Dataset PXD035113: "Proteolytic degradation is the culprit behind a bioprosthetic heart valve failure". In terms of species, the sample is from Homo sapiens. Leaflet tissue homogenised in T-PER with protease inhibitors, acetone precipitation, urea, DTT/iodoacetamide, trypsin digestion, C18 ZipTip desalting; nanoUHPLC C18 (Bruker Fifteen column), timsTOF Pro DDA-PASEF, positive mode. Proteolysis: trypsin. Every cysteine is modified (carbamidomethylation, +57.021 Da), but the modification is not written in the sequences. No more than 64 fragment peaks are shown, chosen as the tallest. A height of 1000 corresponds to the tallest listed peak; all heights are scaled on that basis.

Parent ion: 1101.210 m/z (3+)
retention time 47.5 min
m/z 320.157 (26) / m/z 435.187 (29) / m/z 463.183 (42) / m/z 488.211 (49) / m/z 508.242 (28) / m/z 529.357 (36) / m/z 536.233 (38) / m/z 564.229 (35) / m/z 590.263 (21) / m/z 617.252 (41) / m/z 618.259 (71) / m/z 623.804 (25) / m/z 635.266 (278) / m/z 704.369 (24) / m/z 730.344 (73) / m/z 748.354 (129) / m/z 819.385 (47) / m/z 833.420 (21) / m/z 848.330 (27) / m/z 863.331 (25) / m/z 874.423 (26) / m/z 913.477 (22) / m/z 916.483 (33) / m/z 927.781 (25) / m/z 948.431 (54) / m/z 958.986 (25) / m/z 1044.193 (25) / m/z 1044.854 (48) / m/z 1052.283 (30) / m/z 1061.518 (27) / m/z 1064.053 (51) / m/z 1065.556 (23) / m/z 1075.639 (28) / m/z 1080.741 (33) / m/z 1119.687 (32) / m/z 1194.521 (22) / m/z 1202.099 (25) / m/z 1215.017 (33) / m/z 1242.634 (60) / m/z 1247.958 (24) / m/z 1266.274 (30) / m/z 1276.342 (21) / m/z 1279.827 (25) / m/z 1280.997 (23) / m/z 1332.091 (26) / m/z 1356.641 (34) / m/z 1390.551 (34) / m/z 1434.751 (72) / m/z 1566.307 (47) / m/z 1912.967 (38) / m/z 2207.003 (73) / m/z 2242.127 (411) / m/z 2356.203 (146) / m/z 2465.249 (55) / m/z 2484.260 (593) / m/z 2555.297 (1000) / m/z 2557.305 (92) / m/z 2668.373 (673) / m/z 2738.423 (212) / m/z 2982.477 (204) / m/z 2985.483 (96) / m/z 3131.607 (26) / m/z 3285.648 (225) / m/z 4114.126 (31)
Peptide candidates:
  TAFDEAIAELDTLSEESYKDSTLIM[+15.9949]Q[-17.0265]LLR [0.30]
Assigned peaks: y24 at 2738.423, y26 at 2982.477, b3 at 320.157, b4 at 435.187, b5 at 564.229, b6 at 635.266, b7 at 748.354, b8 at 819.385, b9 at 948.431, b10 at 1061.518, y21-H2O at 2465.249, b6-H2O at 617.252, b7-H2O at 730.344, a5 at 536.233, AFDE internal at 463.183, ESYK internal at 508.242